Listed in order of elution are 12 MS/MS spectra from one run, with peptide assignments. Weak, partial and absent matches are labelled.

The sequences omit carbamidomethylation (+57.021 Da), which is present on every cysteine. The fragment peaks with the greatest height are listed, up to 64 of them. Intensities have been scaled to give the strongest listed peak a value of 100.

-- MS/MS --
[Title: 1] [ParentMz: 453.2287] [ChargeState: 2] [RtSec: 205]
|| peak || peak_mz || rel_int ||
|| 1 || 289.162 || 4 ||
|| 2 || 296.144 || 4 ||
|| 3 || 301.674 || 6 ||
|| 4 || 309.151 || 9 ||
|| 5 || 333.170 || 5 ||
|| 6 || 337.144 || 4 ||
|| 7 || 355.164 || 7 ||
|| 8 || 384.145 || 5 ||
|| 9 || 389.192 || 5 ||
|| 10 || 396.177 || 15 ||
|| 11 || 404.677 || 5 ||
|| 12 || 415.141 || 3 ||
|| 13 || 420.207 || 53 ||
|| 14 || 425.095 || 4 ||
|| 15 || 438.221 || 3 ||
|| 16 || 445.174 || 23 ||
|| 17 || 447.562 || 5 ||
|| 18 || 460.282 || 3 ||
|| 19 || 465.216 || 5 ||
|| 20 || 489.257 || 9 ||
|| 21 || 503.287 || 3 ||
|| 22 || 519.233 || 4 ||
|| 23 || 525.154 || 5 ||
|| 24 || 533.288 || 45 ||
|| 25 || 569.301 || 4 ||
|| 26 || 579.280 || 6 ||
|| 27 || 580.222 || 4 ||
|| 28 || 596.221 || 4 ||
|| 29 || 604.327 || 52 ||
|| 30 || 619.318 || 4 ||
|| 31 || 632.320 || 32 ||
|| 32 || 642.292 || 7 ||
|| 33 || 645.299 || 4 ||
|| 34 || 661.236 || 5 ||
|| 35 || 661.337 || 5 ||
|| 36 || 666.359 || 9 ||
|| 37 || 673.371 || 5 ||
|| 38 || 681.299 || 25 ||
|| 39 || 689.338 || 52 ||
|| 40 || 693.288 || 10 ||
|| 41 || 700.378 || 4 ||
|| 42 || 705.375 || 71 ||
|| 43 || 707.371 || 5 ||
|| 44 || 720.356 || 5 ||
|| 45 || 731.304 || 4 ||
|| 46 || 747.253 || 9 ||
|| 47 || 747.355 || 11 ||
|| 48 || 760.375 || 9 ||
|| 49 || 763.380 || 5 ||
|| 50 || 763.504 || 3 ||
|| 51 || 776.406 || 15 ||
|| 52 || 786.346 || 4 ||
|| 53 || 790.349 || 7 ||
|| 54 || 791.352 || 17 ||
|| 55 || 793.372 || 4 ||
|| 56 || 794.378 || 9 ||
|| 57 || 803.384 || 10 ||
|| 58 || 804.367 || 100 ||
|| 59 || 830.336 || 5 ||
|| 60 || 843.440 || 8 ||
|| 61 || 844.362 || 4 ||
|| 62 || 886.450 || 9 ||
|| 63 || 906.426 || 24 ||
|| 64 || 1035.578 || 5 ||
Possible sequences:
1. EATAISEGK: 90%
Annotation:
705.375: y(7)
420.207: y(4)
604.327: y(6)
533.288: y(5)
776.406: y(8)

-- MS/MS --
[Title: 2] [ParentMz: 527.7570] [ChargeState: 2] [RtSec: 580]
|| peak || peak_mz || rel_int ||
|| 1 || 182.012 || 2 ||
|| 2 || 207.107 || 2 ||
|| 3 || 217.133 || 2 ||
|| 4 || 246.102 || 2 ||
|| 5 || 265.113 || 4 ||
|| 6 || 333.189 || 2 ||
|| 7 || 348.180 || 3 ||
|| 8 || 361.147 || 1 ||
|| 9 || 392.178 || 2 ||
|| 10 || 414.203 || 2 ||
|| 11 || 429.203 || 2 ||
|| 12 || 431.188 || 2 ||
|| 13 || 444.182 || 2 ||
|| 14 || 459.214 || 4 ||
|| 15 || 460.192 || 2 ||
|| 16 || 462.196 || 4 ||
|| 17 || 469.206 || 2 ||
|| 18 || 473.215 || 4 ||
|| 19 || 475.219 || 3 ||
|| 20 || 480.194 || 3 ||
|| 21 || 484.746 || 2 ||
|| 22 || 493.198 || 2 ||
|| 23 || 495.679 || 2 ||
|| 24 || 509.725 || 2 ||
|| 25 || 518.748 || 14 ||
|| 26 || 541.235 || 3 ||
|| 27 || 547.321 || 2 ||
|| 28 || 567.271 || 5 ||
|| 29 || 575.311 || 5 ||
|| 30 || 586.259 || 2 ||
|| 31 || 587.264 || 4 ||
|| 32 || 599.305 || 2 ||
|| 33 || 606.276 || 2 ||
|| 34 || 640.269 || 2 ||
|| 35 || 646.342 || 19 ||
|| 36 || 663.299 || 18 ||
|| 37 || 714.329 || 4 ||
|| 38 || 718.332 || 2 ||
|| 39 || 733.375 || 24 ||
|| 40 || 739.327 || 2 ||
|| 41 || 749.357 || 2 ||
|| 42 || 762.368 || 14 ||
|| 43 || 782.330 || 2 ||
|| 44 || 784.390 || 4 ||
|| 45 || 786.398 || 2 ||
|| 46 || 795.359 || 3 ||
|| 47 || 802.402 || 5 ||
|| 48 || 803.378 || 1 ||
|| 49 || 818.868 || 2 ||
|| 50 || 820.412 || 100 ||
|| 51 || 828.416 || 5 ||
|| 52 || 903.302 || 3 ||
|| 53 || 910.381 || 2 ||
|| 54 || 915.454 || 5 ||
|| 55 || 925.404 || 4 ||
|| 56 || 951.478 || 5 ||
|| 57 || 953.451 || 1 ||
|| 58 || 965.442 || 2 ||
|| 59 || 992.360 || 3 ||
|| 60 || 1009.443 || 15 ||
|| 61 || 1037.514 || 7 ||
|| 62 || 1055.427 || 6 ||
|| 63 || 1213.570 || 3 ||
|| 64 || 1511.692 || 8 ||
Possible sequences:
1. SFSSAVQNSK: 90%
Annotation:
820.412: y(8)
733.375: y(7)
646.342: y(6)
518.748: parent-H2O(2+)
802.402: y(8)-H2O
575.311: y(5)
459.214: y(4)-NH3
462.196: b(5)-H2O
803.378: b(8)-H2O

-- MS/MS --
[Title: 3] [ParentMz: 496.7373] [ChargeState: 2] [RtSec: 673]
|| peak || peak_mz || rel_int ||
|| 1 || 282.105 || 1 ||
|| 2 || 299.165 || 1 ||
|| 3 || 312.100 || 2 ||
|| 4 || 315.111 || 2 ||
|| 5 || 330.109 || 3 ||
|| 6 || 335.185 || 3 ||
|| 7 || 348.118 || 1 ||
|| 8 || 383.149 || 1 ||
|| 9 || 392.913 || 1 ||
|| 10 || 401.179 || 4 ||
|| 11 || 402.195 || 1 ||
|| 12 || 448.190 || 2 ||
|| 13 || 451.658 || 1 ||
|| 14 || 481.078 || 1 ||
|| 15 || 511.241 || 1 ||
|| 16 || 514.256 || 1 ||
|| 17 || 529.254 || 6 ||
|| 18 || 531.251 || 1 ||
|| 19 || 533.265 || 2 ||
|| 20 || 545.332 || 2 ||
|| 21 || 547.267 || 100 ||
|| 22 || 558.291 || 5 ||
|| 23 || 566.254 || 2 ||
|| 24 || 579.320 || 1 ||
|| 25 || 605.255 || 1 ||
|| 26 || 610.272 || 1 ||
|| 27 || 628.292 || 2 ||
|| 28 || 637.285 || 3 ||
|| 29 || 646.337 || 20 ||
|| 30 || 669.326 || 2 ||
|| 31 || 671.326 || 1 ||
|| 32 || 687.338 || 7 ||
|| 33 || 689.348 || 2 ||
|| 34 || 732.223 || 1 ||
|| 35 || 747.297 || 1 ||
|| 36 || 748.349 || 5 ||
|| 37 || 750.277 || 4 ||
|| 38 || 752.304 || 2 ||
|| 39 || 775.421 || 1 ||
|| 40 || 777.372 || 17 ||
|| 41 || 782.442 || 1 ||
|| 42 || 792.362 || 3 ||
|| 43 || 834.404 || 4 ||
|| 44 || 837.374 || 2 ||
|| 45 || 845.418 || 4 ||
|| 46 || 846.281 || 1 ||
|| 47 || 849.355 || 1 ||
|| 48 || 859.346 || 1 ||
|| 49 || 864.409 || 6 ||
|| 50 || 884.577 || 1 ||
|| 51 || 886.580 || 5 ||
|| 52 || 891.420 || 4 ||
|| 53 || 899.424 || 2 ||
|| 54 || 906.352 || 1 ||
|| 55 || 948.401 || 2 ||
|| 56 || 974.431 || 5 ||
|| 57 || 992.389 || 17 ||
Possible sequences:
1. TGFENATPR: 75%
Annotation:
687.338: y(6)
558.291: y(5)
834.404: y(7)
891.420: y(8)
669.326: y(6)-H2O

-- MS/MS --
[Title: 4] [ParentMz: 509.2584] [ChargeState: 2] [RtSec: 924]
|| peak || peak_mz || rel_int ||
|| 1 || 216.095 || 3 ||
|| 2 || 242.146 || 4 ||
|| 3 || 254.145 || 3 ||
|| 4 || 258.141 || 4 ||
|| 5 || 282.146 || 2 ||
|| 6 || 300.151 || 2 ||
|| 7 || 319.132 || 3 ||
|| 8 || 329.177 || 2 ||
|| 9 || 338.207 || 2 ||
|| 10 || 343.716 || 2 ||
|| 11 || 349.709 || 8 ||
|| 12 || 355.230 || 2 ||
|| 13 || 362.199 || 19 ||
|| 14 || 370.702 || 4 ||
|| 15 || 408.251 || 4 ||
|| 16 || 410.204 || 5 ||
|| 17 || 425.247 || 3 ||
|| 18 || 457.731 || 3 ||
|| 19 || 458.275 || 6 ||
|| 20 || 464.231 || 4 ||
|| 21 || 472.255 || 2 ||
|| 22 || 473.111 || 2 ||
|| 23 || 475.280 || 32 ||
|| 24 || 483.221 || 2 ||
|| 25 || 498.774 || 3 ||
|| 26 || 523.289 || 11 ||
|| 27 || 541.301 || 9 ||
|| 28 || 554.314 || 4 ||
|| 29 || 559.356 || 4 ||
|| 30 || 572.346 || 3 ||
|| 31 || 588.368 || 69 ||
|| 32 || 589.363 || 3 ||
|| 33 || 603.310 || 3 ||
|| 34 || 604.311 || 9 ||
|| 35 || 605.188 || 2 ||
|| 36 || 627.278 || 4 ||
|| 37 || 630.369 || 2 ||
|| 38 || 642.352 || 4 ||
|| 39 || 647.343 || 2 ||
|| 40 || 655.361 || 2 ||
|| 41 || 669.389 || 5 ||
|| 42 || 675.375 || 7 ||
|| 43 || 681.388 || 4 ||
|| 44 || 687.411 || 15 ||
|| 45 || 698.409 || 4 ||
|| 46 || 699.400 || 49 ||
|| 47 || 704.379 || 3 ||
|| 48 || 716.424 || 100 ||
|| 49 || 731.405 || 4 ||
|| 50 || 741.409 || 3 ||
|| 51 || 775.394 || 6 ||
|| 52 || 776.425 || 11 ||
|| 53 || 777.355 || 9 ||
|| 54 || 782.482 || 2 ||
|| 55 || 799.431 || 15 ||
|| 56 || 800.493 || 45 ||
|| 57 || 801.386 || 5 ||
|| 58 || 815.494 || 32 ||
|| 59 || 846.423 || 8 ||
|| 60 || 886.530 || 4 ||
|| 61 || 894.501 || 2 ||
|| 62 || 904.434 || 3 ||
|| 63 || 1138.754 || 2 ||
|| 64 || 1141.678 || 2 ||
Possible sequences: unassigned
Some peaks fit a peptide that may have been co-isolated: EAVQIISQK (2+), giving b(5) 541.301, y(5) 588.368, b(7) 741.409, y(7) 815.494, y(8) 886.530

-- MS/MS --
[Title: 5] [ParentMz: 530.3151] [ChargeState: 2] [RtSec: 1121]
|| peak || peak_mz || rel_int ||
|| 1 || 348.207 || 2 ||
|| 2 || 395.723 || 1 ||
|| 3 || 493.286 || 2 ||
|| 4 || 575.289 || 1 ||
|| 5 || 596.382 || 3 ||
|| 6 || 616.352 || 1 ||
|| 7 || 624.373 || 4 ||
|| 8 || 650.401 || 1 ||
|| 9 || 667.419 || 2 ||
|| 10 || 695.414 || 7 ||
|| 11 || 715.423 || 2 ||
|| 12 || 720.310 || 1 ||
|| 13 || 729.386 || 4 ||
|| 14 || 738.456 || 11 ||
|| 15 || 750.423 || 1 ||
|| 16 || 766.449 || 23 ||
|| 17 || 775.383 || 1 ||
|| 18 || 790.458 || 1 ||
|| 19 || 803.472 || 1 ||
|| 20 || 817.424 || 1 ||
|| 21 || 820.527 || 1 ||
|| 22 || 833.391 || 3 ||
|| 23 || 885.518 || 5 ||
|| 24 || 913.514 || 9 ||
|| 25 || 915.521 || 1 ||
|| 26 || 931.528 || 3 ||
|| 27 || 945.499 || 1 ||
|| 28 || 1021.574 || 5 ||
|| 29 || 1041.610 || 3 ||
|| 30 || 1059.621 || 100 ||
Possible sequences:
1. RLPGSIAAFK: 90%
Annotation:
1059.621: parent
766.449: b(8)
738.456: a(8)
913.514: b(9)
695.414: b(7)
885.518: y(9)-H2O
624.373: b(6)
596.382: a(6)
667.419: a(7)
348.207: b(7)(2+)
493.286: b(5)-H2O
395.723: y(8)(2+)

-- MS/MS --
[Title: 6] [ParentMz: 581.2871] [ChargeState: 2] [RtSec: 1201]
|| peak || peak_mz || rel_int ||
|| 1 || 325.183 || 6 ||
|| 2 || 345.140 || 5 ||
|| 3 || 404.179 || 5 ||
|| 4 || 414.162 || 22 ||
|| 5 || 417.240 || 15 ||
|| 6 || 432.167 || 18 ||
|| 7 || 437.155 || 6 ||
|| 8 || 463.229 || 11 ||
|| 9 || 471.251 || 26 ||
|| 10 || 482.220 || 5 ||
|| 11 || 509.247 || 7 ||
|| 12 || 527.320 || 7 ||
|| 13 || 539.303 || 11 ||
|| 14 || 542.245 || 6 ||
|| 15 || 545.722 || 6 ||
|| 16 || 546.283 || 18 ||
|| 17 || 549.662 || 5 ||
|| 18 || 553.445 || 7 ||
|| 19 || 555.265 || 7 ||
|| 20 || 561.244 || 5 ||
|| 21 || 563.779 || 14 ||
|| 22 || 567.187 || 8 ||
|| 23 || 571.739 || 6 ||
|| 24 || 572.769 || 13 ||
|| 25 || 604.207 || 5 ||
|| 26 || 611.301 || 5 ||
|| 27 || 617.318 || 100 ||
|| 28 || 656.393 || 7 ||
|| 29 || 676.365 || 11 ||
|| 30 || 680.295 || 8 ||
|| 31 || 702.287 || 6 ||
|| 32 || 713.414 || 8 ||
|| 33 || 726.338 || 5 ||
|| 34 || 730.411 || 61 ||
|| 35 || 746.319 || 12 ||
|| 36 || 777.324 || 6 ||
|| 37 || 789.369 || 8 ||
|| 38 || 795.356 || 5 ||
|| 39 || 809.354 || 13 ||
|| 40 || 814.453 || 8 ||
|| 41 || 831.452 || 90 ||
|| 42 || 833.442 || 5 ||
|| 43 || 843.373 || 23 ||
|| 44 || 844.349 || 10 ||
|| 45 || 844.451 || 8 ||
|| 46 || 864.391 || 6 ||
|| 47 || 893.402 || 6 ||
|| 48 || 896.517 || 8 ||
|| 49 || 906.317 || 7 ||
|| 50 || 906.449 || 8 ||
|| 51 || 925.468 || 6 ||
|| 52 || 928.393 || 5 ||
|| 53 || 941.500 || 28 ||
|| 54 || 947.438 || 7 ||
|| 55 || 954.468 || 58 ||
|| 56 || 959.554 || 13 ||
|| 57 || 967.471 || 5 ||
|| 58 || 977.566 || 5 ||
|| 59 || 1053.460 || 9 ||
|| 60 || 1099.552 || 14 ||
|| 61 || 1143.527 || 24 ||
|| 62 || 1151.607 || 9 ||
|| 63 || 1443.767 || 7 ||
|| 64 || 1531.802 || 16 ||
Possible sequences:
1. DSQTLAEIER: 95%
Annotation:
617.318: y(5)
831.452: y(7)
730.411: y(6)
941.500: y(8)-H2O
471.251: y(8)-H2O(2+)
414.162: b(4)-H2O
546.283: y(4)
432.167: b(4)
417.240: y(3)
572.769: parent-NH3(2+)

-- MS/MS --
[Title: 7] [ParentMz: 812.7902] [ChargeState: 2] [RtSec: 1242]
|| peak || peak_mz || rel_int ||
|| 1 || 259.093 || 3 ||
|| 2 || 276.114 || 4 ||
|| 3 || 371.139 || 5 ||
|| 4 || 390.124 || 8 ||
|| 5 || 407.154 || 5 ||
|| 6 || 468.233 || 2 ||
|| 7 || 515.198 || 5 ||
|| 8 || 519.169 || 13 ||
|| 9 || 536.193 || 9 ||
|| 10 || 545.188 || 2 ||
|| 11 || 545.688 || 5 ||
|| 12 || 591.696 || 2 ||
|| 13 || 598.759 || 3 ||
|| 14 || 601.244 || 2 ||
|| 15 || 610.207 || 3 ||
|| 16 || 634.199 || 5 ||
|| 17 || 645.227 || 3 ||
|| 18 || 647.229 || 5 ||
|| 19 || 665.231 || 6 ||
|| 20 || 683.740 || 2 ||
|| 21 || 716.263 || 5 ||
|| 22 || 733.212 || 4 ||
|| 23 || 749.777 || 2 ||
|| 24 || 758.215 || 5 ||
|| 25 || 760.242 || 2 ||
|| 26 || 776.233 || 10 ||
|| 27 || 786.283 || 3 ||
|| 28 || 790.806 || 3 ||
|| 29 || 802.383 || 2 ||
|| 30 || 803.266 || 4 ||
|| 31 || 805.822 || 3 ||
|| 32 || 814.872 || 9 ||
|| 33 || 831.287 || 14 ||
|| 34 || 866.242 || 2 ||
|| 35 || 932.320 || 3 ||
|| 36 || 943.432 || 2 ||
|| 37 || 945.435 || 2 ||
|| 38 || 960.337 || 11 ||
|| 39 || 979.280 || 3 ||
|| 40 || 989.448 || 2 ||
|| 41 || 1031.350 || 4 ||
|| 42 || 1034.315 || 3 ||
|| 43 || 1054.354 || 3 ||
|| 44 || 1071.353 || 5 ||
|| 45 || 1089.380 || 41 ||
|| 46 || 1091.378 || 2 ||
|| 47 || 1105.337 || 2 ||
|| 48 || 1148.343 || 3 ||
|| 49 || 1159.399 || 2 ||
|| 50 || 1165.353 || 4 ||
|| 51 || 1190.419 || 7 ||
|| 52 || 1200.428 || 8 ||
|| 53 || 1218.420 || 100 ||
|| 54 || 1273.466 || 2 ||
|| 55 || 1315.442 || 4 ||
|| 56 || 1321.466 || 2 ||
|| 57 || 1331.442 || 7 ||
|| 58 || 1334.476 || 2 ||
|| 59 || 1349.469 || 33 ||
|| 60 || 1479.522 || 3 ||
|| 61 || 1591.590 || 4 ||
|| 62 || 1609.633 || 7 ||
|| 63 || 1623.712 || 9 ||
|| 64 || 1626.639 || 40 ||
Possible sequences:
1. ALEGDDDDEEEMQE: 95%
Annotation:
1218.420: b(11)
1089.380: b(10)
1349.469: b(12)
831.287: b(8)
519.169: y(4)-NH3
960.337: b(9)
536.193: y(4)
1200.428: b(11)-H2O
390.124: y(3)-NH3
1331.442: b(12)-H2O
1190.419: a(11)
665.231: y(5)
407.154: y(3)
1071.353: b(10)-H2O
716.263: b(7)
647.229: y(5)-H2O
276.114: y(2)
259.093: y(2)-NH3
601.244: b(6)
1321.466: a(12)

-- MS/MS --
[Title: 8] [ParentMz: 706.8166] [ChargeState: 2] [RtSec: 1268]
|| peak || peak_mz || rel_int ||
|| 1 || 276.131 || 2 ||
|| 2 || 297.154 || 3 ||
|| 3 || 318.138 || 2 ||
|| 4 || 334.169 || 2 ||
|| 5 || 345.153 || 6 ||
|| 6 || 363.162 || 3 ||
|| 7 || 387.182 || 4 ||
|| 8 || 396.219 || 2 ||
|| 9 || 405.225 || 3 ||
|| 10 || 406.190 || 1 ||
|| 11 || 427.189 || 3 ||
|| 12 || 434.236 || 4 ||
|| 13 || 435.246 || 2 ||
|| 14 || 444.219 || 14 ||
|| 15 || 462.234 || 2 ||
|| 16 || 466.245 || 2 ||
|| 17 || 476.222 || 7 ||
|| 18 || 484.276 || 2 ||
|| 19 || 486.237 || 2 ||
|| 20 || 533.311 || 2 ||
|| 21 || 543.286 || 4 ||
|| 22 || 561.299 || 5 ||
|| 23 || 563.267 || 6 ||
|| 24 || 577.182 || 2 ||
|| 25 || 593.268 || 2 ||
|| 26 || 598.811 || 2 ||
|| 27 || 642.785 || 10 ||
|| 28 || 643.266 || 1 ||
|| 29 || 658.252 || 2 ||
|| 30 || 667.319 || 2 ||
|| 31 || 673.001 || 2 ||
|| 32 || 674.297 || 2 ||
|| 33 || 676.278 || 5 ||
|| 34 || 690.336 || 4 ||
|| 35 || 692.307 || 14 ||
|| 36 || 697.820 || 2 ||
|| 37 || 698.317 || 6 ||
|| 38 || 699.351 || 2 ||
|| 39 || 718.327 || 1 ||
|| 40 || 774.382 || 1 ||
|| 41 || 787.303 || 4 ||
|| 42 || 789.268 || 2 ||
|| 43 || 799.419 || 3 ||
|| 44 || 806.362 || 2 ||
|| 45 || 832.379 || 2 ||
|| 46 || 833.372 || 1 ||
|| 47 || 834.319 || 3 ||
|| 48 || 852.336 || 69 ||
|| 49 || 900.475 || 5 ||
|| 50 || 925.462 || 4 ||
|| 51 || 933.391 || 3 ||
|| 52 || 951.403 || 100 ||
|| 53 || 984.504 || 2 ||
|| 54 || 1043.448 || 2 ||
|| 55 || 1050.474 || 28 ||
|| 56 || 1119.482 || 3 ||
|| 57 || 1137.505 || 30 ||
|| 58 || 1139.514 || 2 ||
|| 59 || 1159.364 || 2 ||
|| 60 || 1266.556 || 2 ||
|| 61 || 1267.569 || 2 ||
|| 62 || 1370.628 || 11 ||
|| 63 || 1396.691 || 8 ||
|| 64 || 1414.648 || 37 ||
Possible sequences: no reliable match

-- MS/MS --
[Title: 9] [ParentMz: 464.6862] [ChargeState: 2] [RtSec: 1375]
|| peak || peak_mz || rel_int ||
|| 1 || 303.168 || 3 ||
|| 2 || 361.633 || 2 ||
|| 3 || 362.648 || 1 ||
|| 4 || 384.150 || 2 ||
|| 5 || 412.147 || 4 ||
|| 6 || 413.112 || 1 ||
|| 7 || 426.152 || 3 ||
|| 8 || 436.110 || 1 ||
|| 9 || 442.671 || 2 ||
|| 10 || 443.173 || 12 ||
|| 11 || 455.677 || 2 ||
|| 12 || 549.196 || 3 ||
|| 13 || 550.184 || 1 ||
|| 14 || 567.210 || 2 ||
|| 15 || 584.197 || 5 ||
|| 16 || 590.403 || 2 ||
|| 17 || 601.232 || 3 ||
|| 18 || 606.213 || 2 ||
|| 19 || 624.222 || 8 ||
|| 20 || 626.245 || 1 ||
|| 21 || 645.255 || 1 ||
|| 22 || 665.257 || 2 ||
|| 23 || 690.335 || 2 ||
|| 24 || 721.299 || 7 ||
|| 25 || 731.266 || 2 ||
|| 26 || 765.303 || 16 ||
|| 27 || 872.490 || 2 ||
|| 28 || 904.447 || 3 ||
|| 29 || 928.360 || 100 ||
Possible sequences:
1. YENEDMK: 35%
Annotation:
765.303: y(6)
455.677: parent-H2O(2+)

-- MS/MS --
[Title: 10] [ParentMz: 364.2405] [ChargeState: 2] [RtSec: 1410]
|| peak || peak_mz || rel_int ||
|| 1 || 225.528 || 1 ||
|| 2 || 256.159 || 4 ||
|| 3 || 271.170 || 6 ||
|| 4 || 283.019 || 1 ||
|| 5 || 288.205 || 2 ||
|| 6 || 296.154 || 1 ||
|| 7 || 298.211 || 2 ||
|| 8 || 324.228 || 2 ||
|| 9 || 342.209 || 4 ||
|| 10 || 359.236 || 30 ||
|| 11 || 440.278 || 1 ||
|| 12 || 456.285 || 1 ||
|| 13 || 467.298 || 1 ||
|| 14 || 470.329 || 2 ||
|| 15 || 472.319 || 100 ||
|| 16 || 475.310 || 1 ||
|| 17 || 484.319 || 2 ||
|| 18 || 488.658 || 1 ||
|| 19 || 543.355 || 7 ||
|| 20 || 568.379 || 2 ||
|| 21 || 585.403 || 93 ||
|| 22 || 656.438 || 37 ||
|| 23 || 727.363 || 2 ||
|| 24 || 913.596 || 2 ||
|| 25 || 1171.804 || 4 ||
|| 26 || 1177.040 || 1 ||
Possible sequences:
1. AALLALR: 98%
Annotation:
472.319: y(4)
585.403: y(5)
656.438: y(6)
359.236: y(3)
271.170: y(2)-NH3
342.209: y(3)-NH3
298.211: internal ALL
568.379: y(5)-NH3
440.278: b(5)

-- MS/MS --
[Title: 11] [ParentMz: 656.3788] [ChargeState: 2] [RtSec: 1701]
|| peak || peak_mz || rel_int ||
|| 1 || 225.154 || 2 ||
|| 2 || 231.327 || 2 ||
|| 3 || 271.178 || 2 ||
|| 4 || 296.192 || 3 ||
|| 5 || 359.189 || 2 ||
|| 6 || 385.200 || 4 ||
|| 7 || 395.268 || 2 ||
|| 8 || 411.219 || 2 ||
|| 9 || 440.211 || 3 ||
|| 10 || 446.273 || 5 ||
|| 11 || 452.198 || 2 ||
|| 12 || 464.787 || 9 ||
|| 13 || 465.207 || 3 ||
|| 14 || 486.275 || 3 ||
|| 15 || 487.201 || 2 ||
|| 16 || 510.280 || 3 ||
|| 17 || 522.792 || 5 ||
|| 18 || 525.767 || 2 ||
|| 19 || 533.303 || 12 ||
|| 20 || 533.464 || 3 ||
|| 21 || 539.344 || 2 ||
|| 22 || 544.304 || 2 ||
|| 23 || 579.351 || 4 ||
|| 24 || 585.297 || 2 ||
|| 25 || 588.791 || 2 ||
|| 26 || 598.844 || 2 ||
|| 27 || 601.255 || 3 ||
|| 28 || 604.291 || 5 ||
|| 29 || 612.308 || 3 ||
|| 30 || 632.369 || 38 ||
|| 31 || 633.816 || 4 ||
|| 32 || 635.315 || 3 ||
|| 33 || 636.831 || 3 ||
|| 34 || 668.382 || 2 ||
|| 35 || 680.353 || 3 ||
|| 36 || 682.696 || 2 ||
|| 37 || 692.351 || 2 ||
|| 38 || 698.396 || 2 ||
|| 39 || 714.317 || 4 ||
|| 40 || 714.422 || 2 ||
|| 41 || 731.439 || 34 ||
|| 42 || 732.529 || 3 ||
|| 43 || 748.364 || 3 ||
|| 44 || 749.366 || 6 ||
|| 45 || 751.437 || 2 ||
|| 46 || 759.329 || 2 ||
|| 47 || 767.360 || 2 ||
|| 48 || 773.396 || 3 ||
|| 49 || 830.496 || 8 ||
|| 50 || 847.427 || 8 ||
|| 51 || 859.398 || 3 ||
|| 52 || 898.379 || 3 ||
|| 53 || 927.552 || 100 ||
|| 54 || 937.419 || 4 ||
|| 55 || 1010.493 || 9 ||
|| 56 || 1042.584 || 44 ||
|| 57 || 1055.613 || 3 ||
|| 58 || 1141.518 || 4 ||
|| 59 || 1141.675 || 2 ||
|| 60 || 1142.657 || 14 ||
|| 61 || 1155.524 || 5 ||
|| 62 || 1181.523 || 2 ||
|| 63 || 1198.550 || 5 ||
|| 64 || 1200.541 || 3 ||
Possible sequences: unknown

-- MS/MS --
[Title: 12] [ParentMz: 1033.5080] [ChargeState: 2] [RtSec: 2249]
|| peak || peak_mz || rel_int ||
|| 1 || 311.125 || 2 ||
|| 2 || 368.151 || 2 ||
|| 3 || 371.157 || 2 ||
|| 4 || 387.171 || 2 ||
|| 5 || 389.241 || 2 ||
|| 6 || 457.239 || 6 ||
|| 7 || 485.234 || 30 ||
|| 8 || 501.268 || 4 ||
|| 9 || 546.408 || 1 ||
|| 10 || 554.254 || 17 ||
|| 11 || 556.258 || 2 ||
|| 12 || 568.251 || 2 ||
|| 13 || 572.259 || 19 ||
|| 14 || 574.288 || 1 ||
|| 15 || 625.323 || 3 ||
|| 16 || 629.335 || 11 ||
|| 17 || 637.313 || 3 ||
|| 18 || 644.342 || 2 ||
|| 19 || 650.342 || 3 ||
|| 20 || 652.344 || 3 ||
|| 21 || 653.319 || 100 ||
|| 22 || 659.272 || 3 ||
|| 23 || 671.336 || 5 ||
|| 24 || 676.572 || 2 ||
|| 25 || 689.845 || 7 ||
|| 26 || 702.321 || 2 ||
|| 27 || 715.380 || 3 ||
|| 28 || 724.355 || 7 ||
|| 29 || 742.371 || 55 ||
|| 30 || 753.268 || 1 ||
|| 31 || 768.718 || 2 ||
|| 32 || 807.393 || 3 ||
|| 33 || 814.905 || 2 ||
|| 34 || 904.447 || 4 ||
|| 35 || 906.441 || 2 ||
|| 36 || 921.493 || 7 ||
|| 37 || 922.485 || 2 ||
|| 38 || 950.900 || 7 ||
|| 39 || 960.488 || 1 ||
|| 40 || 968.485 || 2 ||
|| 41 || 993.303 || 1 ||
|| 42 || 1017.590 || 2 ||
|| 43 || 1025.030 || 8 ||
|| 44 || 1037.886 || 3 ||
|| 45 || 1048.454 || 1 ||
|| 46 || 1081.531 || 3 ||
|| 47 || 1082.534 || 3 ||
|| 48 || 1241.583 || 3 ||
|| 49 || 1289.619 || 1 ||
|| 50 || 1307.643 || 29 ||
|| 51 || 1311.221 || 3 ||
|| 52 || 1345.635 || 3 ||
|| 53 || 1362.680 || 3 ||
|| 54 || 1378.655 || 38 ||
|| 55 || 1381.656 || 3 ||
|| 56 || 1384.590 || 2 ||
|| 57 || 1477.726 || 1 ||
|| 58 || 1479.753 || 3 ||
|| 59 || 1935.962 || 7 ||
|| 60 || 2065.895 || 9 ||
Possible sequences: unidentified

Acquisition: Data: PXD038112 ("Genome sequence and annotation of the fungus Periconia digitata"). This sample is of Periconia digitata origin. Mycelium ground in liquid nitrogen, sequential Tris/NaCl/urea/guanidine extraction, reduction, alkylation, trypsin digestion, C18 cleanup; nanoUHPLC timsTOF Pro PASEF DDA, Aurora C18 column, 57 min gradient. Sample conditions: strain: Y3 (CNCM I-4278); material: mycelium. Protein digestion was performed with trypsin. Instrument = timsTOF Pro.